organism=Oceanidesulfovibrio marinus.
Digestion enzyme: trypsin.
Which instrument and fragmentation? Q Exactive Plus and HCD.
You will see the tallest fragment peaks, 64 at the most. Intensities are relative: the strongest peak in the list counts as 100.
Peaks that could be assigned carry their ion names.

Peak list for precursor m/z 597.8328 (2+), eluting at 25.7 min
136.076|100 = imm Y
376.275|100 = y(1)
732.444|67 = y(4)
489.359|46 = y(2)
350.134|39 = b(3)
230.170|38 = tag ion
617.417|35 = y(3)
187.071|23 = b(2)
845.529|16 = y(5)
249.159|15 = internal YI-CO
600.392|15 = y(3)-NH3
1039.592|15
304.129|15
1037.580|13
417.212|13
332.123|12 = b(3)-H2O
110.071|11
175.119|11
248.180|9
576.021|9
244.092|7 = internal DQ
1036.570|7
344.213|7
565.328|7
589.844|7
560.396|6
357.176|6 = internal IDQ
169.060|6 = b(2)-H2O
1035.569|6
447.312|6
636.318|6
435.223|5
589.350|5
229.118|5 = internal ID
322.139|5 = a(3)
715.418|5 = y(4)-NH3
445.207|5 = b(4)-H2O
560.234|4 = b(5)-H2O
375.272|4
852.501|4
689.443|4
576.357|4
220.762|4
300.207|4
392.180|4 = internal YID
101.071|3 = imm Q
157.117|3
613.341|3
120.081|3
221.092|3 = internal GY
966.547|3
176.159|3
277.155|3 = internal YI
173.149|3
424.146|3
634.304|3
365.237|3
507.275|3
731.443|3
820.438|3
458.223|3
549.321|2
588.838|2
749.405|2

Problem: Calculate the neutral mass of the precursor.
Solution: (m/z − 1.00728) × 2 = 1193.651 Da.

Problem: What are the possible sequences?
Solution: EGYIDQIK[TMT6plex] (very strong, 99%)

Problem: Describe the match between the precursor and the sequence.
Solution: The calculated m/z is 597.8320, so the error is +1.3 ppm.

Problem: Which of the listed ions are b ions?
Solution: b2 and b3.

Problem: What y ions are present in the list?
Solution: y1, y2, y3, y4 and y5.

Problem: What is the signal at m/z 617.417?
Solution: The ion y(3) accounts for m/z 617.417: the last 3 residues (QIK), charge 1+.